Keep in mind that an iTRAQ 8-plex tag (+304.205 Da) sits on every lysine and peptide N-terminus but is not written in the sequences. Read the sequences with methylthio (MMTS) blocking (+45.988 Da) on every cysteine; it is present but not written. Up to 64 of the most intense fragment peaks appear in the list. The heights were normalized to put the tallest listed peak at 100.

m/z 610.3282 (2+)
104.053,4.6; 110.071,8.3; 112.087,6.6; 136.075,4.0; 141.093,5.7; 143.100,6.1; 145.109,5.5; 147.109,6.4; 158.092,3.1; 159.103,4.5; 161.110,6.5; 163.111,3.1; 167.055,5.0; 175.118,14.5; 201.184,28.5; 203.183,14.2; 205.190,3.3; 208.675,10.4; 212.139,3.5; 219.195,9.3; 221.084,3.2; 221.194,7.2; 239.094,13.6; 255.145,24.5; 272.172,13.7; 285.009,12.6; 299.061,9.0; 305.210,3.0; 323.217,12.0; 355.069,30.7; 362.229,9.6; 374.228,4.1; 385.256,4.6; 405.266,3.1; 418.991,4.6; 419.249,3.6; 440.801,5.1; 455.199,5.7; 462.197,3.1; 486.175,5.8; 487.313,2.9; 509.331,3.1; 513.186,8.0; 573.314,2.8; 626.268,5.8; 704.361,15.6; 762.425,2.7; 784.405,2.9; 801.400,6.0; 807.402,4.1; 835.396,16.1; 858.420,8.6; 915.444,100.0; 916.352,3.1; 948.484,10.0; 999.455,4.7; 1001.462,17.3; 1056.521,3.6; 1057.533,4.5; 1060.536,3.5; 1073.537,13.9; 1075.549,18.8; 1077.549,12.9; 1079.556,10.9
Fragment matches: 104.053: imm(M), 112.087: imm(R-NH3), 158.092: y_1-NH3, 175.118: y_1, 255.145: y_2-NH3, 272.172: y_2, 305.210: tag ion, 362.229: b_1, 385.256: y_3, 419.249: b_2, 573.314: y_5, 704.361: b_7, 801.400: y_9, 807.402: a_8, 835.396: b_8, 858.420: y_10, 948.484: b_9
Best candidate: GGGGGGGMLPR (confidence 0.99)
Residues the ladder does not order: none

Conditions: The sample was prepared from Triticum aestivum. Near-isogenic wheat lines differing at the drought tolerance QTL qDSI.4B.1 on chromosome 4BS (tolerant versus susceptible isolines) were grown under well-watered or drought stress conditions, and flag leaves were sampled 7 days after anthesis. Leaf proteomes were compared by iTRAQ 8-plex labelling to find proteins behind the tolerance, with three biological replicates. Sample details: strain: near-isogenic line pair qDSI.4B.1-8; material: flag leaf; time: 7 days after anthesis; fraction: 8. Digestion enzyme: trypsin. Measured on Q Exactive HF.